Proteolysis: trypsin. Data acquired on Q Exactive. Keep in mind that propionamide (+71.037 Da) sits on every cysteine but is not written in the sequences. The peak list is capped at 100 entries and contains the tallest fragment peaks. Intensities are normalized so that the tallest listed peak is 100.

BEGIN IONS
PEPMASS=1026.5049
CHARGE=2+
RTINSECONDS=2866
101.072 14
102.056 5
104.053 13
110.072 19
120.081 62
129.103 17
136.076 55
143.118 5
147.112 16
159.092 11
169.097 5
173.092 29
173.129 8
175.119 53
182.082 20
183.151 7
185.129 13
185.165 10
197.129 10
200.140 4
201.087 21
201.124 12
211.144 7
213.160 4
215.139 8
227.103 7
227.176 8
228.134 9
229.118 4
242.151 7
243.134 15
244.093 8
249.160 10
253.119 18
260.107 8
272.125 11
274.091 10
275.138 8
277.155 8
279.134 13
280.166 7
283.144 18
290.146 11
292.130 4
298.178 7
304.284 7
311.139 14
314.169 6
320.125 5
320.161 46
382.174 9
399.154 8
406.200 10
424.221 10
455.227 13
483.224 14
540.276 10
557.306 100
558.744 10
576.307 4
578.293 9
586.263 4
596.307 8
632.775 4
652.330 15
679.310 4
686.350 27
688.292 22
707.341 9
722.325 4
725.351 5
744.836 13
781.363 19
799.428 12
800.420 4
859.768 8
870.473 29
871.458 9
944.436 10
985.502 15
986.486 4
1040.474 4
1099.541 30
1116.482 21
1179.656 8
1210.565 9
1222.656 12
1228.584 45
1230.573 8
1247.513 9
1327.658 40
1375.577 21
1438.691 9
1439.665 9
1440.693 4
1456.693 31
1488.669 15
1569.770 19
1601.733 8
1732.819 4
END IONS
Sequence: TAFYLEVENDALEPAVDR (prob. 0.99)
Elemental formula: C91H138N22O32
Theoretical neutral mass: 2050.9848 Da
Precursor error: +5.1 ppm
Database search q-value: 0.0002
Measured neutral mass: 2050.995 Da
Residues whose order the peaks leave open: T1-A2, P14-V16
Ions assigned: y5 557.306; immonium F 120.081; immonium Y 136.076; y1 175.119; b3 320.161; y11 1228.584; y12 1327.658; y13 1456.693; y10 1099.541; b2 173.092; y8 870.473; y6 686.350; y14 1569.770; internal-FY-CO 283.144; y9 985.502; internal-LE 243.134; b4 483.224; internal-FY 311.139; internal-AL 185.129; a4 455.227; y7 799.428; internal-EV-CO 201.124; y2 290.146; internal-YLE 406.200; internal-YL-CO 249.160; internal-FYL 424.221; y5-NH3 540.276; y13-H2O 1438.691; internal-AFY 382.174; b5-H2O 578.293; b6-H2O 707.341; y13-NH3 1439.665; y11-H2O 1210.565; internal-YL 277.155; internal-LE-CO 215.139; b5 596.307; internal-EN 244.093; internal-EP 227.103; internal-ALE 314.169; internal-PA 169.097; b6 725.351; immonium E 102.056; internal-EV 229.118